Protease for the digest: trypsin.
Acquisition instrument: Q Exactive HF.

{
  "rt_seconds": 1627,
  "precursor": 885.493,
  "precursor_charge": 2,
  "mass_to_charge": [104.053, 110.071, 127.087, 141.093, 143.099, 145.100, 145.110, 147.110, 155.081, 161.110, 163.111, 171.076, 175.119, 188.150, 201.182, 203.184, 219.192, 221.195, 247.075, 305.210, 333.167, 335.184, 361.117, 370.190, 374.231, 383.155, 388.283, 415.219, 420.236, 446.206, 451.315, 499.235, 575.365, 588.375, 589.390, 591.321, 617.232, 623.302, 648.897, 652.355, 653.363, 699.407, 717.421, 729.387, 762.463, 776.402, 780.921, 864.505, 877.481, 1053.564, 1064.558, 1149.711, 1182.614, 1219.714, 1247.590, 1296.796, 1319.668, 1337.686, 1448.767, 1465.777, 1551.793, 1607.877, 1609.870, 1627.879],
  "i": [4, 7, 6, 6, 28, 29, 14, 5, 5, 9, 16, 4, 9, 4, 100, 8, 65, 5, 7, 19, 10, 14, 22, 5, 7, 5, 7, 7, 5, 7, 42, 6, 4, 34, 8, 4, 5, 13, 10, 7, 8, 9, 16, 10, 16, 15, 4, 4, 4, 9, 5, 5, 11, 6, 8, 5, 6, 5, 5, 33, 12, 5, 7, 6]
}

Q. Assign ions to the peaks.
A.
y1	451.32
y2	588.38
y3	717.42
y4	1149.71
y4 2+	575.37
y5	1296.80
y5 2+	648.90
y7 2+	762.46
b2	247.08
b3	361.12
b6	1053.56
b7	1182.61
b8	1319.67
y3-H2O	699.41
imm. M	104.05
imm. H	110.07
intact tag	305.21

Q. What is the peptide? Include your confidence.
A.
#1 MDNIFK(itraq8)EHK(itraq8) (very strong)

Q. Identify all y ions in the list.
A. y1, y2, y3, y4, y5 and y7.

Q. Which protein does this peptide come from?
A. Hemocyanin subunit L2 (C7M84_018733, A0A423SGU8), residues 51 to 59; the same sequence is also encoded elsewhere (other genes: 29).